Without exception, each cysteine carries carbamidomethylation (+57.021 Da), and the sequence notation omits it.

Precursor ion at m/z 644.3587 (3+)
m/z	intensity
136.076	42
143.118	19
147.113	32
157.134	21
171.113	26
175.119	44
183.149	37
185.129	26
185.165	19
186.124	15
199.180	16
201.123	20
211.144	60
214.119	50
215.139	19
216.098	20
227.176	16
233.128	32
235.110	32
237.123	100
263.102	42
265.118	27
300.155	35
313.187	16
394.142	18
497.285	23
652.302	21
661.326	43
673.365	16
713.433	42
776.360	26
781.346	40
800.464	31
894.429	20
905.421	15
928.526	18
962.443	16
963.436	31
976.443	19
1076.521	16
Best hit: VSQFLLDTVQSPTVVAAR
Confidence: possible, 60%
Not ruled out: none in contention
Measured neutral mass: 1930.054 Da
Identified fragments: 175.119 [y1+]; 713.433 [y7+]; 800.464 [y8+]; 928.526 [y9+]

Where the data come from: The sample is from Taeniopygia guttata. Recorded for this sample: run type: fraction series; extract: RIPA buffer protein extract, SDS-PAGE in-gel tryptic digest. Digest: trypsin. The measurements used Q Exactive as the mass spectrometer and HCD for fragmentation.